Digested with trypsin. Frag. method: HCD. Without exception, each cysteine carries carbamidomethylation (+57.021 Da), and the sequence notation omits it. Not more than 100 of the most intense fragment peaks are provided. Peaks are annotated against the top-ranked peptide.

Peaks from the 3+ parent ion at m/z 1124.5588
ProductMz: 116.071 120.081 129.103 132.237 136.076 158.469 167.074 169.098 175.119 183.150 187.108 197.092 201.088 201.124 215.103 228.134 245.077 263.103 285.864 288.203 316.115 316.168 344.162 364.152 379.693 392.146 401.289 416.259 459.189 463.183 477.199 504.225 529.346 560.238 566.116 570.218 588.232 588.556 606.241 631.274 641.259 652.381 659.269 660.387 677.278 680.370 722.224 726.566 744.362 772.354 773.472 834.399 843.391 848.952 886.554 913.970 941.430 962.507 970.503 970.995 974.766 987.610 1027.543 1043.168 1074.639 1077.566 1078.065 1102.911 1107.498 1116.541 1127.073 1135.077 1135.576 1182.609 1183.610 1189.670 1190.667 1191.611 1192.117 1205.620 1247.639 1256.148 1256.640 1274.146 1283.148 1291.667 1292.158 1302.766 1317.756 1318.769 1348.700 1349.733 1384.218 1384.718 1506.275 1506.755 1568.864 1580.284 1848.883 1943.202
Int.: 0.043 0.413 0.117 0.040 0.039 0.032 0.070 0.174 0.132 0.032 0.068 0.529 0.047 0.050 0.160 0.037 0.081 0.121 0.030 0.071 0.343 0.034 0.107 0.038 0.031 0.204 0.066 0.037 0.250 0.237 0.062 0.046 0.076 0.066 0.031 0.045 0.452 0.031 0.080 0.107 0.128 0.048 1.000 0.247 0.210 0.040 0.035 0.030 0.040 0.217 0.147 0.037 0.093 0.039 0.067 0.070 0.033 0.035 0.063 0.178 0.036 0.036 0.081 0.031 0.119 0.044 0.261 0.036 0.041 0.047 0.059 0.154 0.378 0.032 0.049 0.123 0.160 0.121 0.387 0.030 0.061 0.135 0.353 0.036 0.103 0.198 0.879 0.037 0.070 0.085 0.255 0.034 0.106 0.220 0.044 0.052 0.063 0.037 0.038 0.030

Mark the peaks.
y1 +R at 175.119; y2 +L at 288.203; y3 +L at 401.289; y4 +Q at 529.346; y5 +M at 660.387; y6 +I at 773.472; y7 +L at 886.554; y8 +T at 987.610; y9 +S at 1074.639; y10 +D at 1189.670; y11 +K at 1317.756; y14 2+ +ESY at 848.952; y16 2+ +NE at 970.503; y18 2+ +TL at 1077.566; y19 2+ +D at 1135.077; y20 2+ +L at 1191.611; y21 2+ +E at 1256.148; y22 2+ +A at 1291.667; b2 +(ac)-TA at 215.103; b4 +FD at 477.199; b5 +E at 606.241; b6 +A at 677.278; y20-H2O 2+ at 1182.609; y21-NH3 2+ at 1247.639; y22-NH3 2+ at 1283.148; b2-H2O at 197.092; b3-H2O at 344.162; b4-H2O at 459.189; b5-H2O at 588.232; b6-H2O at 659.269; b7-H2O at 772.354; b8-H2O at 843.391; a1 at 116.071; a2 at 187.108; internal-EA at 201.088; internal-LN at 228.134; internal-DE at 245.077; internal-FD at 263.103; internal-DEA at 316.115; internal-FDE at 392.146; internal-AFDE at 463.183; Imm-F at 120.081; Imm-Y at 136.076; y19 2+ 13C at 1135.576; y10 13C at 1190.667; y21 2+ 13C at 1256.640; y11 13C at 1318.769

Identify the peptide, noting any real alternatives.
(ac)-TAFDEAIAELDTLNEESYKDSTLIMQLLR
Posterior probability: 0.99

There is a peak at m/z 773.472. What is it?
The peak at m/z 773.472 is the ion y6, which here means the last 6 residues (IMQLLR), charge 1+.